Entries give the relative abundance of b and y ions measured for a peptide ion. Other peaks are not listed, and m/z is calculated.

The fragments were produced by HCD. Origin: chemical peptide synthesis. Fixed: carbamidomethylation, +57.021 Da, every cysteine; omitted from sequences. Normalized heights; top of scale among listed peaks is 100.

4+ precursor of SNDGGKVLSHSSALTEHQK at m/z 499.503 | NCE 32
m=147.113;h=23 = y1
m=202.082;h=76 = b2
m=206.619;h=15 = y3(2+)
m=271.140;h=3 = y4(2+)
m=275.171;h=26 = y2
m=317.109;h=20 = b3
m=321.664;h=26 = y5(2+)
m=378.206;h=8 = y6(2+)
m=379.860;h=10 = y10(3+)
m=408.870;h=7 = y11(3+)
m=412.230;h=56 = y3
m=413.725;h=7 = y7(2+)
m=446.565;h=7 = y12(3+)
m=457.241;h=13 = y8(2+)
m=479.588;h=11 = y13(3+)
m=498.249;h=9 = b10(2+)
m=500.757;h=25 = y9(2+)
m=522.286;h=3 = y14(3+)
m=541.273;h=52 = y4
m=541.765;h=10 = b11(2+)
m=559.247;h=8 = b6
m=560.301;h=60 = y16(3+)
m=569.286;h=33 = y10(2+)
m=585.281;h=15 = b12(2+)
m=598.643;h=96 = y17(3+)
m=612.802;h=54 = y11(2+)
m=620.799;h=34 = b13(2+)
m=636.657;h=21 = y18(3+)
m=642.321;h=100 = y5
m=658.315;h=14 = b7
m=669.344;h=39 = y12(2+)
m=677.341;h=13 = b14(2+)
m=718.878;h=50 = y13(2+)
m=755.405;h=34 = y6
m=771.400;h=7 = b8
m=826.442;h=20 = y7
m=839.947;h=4 = y16(2+)
m=858.432;h=4 = b9
m=897.461;h=3 = y17(2+)
m=913.474;h=30 = y8
m=1000.506;h=34 = y9

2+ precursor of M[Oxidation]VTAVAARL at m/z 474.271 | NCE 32
m=132.102;h=1 = y1
m=247.111;h=20 = b2
m=265.176;h=1 = y5(2+)
m=288.203;h=2 = y2
m=300.695;h=1 = y6(2+)
m=348.159;h=9 = b3
m=351.219;h=1 = y7(2+)
m=359.240;h=5 = y3
m=408.723;h=1 = b8(2+)
m=419.196;h=2 = b4
m=430.277;h=24 = y4
m=518.264;h=1 = b5
m=529.346;h=24 = y5
m=600.383;h=37 = y6
m=701.430;h=100 = y7
m=800.499;h=8 = y8

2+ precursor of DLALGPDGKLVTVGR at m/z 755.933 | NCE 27
m=175.119;h=5 = y1
m=229.118;h=34 = b2
m=232.140;h=11 = y2
m=300.155;h=100 = b3
m=331.209;h=4 = y3
m=413.239;h=14 = b4
m=415.266;h=3 = y8(2+)
m=432.257;h=17 = y4
m=470.261;h=14 = b5
m=472.780;h=1 = y9(2+)
m=521.306;h=35 = y10(2+)
m=531.325;h=11 = y5
m=549.817;h=97 = y11(2+)
m=606.359;h=86 = y12(2+)
m=641.878;h=70 = y13(2+)
m=644.409;h=16 = y6
m=682.341;h=2 = b7
m=698.420;h=29 = y14(2+)
m=739.362;h=1 = b8
m=772.504;h=4 = y7
m=829.525;h=21 = y8
m=944.552;h=4 = y9
m=980.541;h=4 = b10
m=1041.605;h=48 = y10
m=1079.609;h=5 = b11
m=1098.627;h=78 = y11
m=1211.711;h=14 = y12
m=1279.726;h=1 = b13
m=1282.748;h=3 = y13

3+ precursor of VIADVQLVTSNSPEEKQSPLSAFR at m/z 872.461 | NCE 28
m=175.119;h=25 = y1
m=213.160;h=71 = b2
m=284.197;h=12 = b3
m=399.224;h=46 = b4
m=498.292;h=16 = b5
m=626.351;h=27 = b6
m=690.393;h=16 = y6
m=694.862;h=16 = y12(2+)
m=739.435;h=18 = b7
m=777.425;h=12 = y7
m=795.400;h=13 = y14(2+)
m=838.916;h=31 = y15(2+)
m=889.439;h=91 = y16(2+)
m=938.974;h=89 = y17(2+)
m=995.516;h=70 = y18(2+)
m=1059.545;h=64 = y19(2+)
m=1166.593;h=31 = y21(2+)
m=1202.111;h=100 = y22(2+)

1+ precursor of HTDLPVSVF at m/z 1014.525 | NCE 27
m=239.114;h=15 = b2
m=354.141;h=25 = b3
m=467.225;h=100 = b4
m=548.308;h=41 = y5
m=564.278;h=8 = b5
m=661.392;h=14 = y6
m=663.346;h=37 = b6
m=750.378;h=21 = b7
m=849.446;h=77 = b8

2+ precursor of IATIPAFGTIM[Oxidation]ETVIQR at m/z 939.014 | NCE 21
m=175.119;h=2 = y1
m=286.176;h=22 = b3
m=303.178;h=4 = y2
m=399.260;h=17 = b4
m=416.262;h=5 = y3
m=496.313;h=1 = b5
m=515.330;h=2 = y4
m=567.350;h=2 = b6
m=616.378;h=2 = y5
m=655.842;h=2 = y11(2+)
m=691.361;h=1 = y12(2+)
m=714.419;h=3 = b7
m=739.887;h=100 = y13(2+)
m=745.420;h=2 = y6
m=771.440;h=1 = b8
m=796.429;h=8 = y14(2+)
m=846.953;h=4 = y15(2+)
m=872.488;h=1 = b9
m=882.472;h=1 = y16(2+)
m=892.456;h=4 = y7
m=985.572;h=1 = b10
m=1005.540;h=3 = y8
m=1106.587;h=4 = y9
m=1163.609;h=16 = y10
m=1261.650;h=1 = b12
m=1310.677;h=6 = y11
m=1362.697;h=1 = b13
m=1381.714;h=2 = y12
m=1461.766;h=2 = b14
m=1478.767;h=79 = y13
m=1574.850;h=1 = b15
m=1591.851;h=1 = y14
m=1692.899;h=1 = y15

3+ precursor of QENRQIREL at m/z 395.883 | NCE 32
m=132.102;h=67 = y1
m=407.748;h=22 = y6(2+)
m=417.246;h=100 = y3
m=464.770;h=85 = y7(2+)
m=528.253;h=80 = b4
m=529.291;h=66 = y8(2+)
m=530.330;h=38 = y4
m=658.388;h=33 = y5

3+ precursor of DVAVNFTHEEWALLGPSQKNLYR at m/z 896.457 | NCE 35
m=175.119;h=25 = y1
m=215.103;h=94 = b2
m=286.140;h=100 = b3
m=338.182;h=9 = y2
m=347.206;h=1 = y5(2+)
m=385.208;h=13 = b4
m=411.235;h=2 = y6(2+)
m=451.266;h=6 = y3
m=454.751;h=5 = y7(2+)
m=499.251;h=3 = b5
m=503.277;h=34 = y8(2+)
m=531.788;h=44 = y9(2+)
m=565.309;h=18 = y4
m=571.759;h=1 = b10(2+)
m=588.330;h=18 = y10(2+)
m=644.872;h=5 = y11(2+)
m=646.320;h=3 = b6
m=664.799;h=4 = b11(2+)
m=680.391;h=2 = y12(2+)
m=693.404;h=15 = y5
m=700.318;h=4 = b12(2+)
m=747.367;h=1 = b7
m=773.430;h=1 = y13(2+)
m=821.463;h=8 = y6
m=837.952;h=1 = y14(2+)
m=884.426;h=2 = b8
m=902.473;h=2 = y15(2+)
m=908.495;h=10 = y7
m=971.003;h=5 = y16(2+)
m=1005.548;h=33 = y8
m=1013.469;h=4 = b9
m=1021.526;h=4 = y17(2+)
m=1062.569;h=69 = y9
m=1095.061;h=1 = y18(2+)
m=1142.511;h=13 = b10
m=1175.653;h=21 = y10
m=1201.616;h=1 = y20(2+)
m=1237.135;h=1 = y21(2+)
m=1288.737;h=5 = y11
m=1359.774;h=2 = y12
m=1399.628;h=2 = b12

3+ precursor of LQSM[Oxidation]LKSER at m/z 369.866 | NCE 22
m=175.119;h=4 = y1
m=242.150;h=10 = b2
m=304.162;h=1 = y2
m=316.690;h=1 = y5(2+)
m=329.182;h=1 = b3
m=390.208;h=3 = y6(2+)
m=391.194;h=6 = y3
m=402.718;h=2 = b7(2+)
m=433.724;h=100 = y7(2+)
m=467.239;h=1 = b8(2+)
m=497.753;h=53 = y8(2+)
m=519.289;h=4 = y4
m=632.373;h=4 = y5
m=779.408;h=1 = y6
m=866.440;h=1 = y7

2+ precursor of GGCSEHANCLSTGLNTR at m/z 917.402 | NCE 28
m=175.119;h=7 = y1
m=390.210;h=8 = y3
m=560.315;h=14 = y5
m=628.214;h=69 = b6
m=661.363;h=20 = y6
m=672.328;h=100 = y12(2+)
m=699.252;h=67 = b7
m=736.849;h=8 = y13(2+)
m=748.395;h=56 = y7
m=780.365;h=13 = y14(2+)
m=813.294;h=22 = b8
m=860.380;h=32 = y15(2+)
m=861.479;h=26 = y8
m=973.325;h=12 = b9
m=1021.510;h=32 = y9
m=1086.409;h=11 = b10
m=1135.552;h=89 = y10
m=1173.441;h=9 = b11
m=1206.590;h=71 = y11
m=1343.648;h=11 = y12

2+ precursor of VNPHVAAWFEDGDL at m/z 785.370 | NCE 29
m=132.102;h=35 = y1
m=214.119;h=33 = b2
m=247.129;h=42 = y2
m=304.150;h=9 = y3
m=419.177;h=21 = y4
m=438.230;h=11 = b8(2+)
m=448.230;h=32 = b4
m=511.764;h=12 = b9(2+)
m=547.299;h=44 = b5
m=548.220;h=17 = y5
m=576.285;h=9 = b10(2+)
m=618.336;h=37 = b6
m=633.799;h=9 = b11(2+)
m=678.815;h=4 = y12(2+)
m=689.373;h=82 = b7
m=695.288;h=24 = y6
m=719.823;h=15 = b13(2+)
m=875.452;h=100 = b8
m=881.368;h=8 = y7
m=1022.521;h=58 = b9
m=1151.563;h=44 = b10
m=1266.590;h=15 = b11
m=1323.612;h=11 = b12
m=1356.622;h=22 = y12
m=1438.639;h=21 = b13